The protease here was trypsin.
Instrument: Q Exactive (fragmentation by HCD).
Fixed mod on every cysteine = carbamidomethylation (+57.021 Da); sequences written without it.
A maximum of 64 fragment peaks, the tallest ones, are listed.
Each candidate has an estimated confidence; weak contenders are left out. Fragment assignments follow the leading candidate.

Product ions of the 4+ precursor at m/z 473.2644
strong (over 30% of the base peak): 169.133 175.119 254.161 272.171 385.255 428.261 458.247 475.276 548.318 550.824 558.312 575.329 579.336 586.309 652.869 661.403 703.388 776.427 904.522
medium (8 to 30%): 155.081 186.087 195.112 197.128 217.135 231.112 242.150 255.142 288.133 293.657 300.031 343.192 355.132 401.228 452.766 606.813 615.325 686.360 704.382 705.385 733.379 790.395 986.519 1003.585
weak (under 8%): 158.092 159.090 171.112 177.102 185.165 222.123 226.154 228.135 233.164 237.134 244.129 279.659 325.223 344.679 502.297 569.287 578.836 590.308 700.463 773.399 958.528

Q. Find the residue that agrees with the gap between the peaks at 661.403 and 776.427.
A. A residue mass of 115.027, that of aspartate (D), matches the observed gap of 115.024.

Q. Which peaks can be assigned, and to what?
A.
175.119: y1
272.171: y2
385.255: y3
548.318: y4
661.403: y5
776.427: y6
904.522: y7
452.766: y7++
1003.585: y8
502.297: y8++
550.824: y9++
579.336: y10++
652.869: y11++
254.161: b2
401.228: b3
458.247: b4
586.309: b5
293.657: b5++
733.379: b6
790.395: b7
986.519: b9
615.325: b11++
158.092: y1-NH3
255.142: y2-NH3
237.134: b2-NH3
569.287: b5-NH3
606.813: b11-NH3++
558.312: a5
705.385: a6
958.528: a9
155.081: internal GP
169.133: internal PV-CO
186.087: internal GQ
197.128: internal PV
244.129: internal KD
325.223: internal PVK

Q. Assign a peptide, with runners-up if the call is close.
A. RPFGQFGPVKDIYLPR
Posterior probability: 0.99
Other contenders: none

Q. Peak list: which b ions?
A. b2, b3, b4, b5, b6, b7, b9 and b11.

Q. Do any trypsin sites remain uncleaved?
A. The count is 1, after K10.

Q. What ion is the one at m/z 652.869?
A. m/z 652.869 is identified as y11++, representing the last 11 residues (FGPVKDIYLPR), charge 2+.